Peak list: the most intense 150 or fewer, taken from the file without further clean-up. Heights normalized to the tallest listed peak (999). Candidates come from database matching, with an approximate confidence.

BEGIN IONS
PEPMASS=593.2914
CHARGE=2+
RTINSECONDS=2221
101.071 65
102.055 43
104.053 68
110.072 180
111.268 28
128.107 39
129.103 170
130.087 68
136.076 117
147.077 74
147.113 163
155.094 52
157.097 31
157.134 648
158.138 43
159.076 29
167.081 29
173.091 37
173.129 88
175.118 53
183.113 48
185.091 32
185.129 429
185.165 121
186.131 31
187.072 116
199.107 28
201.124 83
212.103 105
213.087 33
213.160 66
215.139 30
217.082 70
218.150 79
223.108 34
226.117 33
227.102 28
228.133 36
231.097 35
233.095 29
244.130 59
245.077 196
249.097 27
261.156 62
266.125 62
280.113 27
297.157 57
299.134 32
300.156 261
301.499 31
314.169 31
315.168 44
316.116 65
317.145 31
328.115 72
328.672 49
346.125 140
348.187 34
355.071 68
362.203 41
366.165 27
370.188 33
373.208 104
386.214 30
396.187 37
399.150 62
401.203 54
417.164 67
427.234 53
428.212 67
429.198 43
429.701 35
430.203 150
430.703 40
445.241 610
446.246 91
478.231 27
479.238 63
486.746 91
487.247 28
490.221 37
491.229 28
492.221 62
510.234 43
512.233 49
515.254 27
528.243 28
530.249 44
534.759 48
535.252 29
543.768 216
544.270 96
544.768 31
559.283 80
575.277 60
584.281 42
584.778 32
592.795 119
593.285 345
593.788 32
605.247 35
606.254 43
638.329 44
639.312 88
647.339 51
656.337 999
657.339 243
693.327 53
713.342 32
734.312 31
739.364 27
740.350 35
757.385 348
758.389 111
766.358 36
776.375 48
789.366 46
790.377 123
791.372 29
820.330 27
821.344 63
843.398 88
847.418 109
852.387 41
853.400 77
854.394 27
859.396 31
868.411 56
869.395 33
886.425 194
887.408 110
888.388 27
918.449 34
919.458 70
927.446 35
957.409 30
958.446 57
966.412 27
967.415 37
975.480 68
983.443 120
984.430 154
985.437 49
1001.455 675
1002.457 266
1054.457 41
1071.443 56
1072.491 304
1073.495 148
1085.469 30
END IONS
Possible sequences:
* LADETPNPSNK (confidence 0.99)
Mods: none
Chemical formula: C49H80N14O20
Theoretical neutral mass: 1184.5673 Da
Error: +0.8 ppm
Explained intensity: 61%
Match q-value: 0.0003
Protein match: Importin-13 (IPO13, Q5ZIC8)
Precursor neutral mass: 1184.568 Da
Residues whose order the peaks leave open: none
Peaks accounted for:
Imm-E	102.055
y1-H2O	129.103
y1-NH3	130.087
y1	147.113
int PS-CO	157.097
a2	157.134
a2+i	158.138
int AD-CO	159.076
int PS-H2O	167.081
int PS	185.091
b2	185.129
b2+i	186.131
int AD	187.072
int TP	199.107
int PN	212.103
int ET-H2O	213.087
int DE-CO	217.082
int ET	231.097
y2-NH3	244.130
int DE	245.077
y2	261.156
int NPS	299.134
b3	300.156
int ADE	316.116
int DET-H2O	328.115
y6²⁺	328.672
int DET	346.125
y3	348.187
y7-H2O²⁺	370.188
int PNPS	396.187
a4	401.203
int ADET	417.164
y4-H2O	427.234
y4-NH3	428.212
b4	429.198
y4	445.241
y4+i	446.246
y9-H2O²⁺	492.221
int PNPSN	510.234
b5-H2O	512.233
b5	530.249
y5	559.283
precursor-H2O²⁺	584.281
precursor-H2O²⁺+i	584.778
y6-H2O	638.329
y6-NH3	639.312
y6	656.337
y6+i	657.339
y7	757.385
y7+i	758.389
y8-H2O	868.411
y8-NH3	869.395
y8	886.425
y9-H2O	983.443
y9-NH3	984.430
y9-NH3+i	985.437
y9	1001.455
y9+i	1002.457
y10	1072.491
y10+i	1073.495

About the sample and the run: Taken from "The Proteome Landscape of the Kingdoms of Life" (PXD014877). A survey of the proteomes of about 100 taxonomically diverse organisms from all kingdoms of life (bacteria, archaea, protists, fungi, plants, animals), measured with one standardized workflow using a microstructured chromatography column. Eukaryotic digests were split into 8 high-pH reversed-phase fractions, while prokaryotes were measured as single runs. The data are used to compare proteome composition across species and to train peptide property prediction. The sample: organism: Gallus gallus; fraction: high-pH fraction 7. The digesting enzyme was trypsin. Which instrument and fragmentation? Q Exactive and HCD.